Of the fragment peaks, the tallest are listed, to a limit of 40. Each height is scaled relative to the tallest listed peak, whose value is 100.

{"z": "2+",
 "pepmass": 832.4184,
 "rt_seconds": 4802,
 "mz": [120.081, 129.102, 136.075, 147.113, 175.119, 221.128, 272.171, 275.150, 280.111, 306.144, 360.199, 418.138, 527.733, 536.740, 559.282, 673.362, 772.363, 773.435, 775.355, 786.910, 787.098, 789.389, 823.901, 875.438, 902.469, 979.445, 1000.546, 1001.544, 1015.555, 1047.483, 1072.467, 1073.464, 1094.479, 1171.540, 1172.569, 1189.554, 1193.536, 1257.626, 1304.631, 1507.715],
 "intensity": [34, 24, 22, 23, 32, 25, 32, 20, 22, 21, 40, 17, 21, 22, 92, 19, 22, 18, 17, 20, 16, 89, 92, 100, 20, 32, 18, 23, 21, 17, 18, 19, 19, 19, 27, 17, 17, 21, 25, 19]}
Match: RYSPLGDLLC(+57.02)EQGR
Chance of being right: 0.99
Runners-up: none
Mass error: +4.5 ppm
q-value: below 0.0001
From protein: Peroxisomal bifunctional enzyme (ehhadh, A0A8C4NT06)
Location: 553-566
Residues the ladder does not order: Y2-S3, P4-L5, G6-D7, C10-E11, Q12-G13
Peaks accounted for: [(175.12, "y1"), (360.20, "y3"), (875.44, "y7"), (1047.48, "y9"), (1257.63, "y11"), (1507.72, "y13"), (789.39, "b7"), (902.47, "b8"), (1015.56, "b9"), (1304.63, "b11"), (772.36, "b7-NH3"), (823.90, "parent-NH3 2+"), (418.14, "C(+57.02)EQ internal"), (136.08, "imm(Y)")]

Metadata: Sample species: Dicentrarchus labrax. Conditions of this sample: material: liver; time: 85 days of feeding. The proteins underwent trypsin digestion. Instrument used: Q Exactive.